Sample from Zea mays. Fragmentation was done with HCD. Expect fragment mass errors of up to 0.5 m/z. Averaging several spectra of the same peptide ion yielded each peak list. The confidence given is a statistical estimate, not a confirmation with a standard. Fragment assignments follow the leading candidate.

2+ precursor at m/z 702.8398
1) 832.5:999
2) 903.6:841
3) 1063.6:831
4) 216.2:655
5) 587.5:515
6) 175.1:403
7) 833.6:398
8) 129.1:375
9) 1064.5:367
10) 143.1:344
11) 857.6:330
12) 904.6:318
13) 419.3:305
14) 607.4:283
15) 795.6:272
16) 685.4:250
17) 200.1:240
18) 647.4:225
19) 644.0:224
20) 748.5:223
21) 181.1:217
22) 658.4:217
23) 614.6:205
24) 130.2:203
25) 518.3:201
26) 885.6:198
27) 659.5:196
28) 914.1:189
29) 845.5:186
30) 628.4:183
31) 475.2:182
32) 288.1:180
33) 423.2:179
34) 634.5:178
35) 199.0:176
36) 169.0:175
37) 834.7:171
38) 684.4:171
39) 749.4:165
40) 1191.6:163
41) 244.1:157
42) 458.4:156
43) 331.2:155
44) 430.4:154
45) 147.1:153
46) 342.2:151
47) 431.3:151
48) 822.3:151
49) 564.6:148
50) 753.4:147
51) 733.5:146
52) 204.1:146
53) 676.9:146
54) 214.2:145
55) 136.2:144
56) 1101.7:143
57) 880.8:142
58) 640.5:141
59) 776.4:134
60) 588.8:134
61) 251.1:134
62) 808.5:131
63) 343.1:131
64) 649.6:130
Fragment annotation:
y1 +R: 175.1
y2 +I: 288.1
y3 +M: 419.3
y4 +V: 518.3
y5 +E: 647.4
y7 +GQ: 832.5
y8 +A: 903.6
y9 +C[+57.0215]: 1063.6
y10 +Q: 1191.6
b2 +AA: 143.1
b3 +A: 214.2
b4 +Q: 342.2
y7 M+1: 833.6
y8 M+1: 904.6
y9 M+1: 1064.5
Candidates:
1) AAAQC[+57.0215]AGQEVMIR (firm, 99%)
Elemental formula: C56H97N19O19S2; Calculated mass: 1403.6650 Da; Matched intensity: 38%; Backbone bonds with an ion: 10 of 12; Residues whose order the peaks leave open: G7-Q8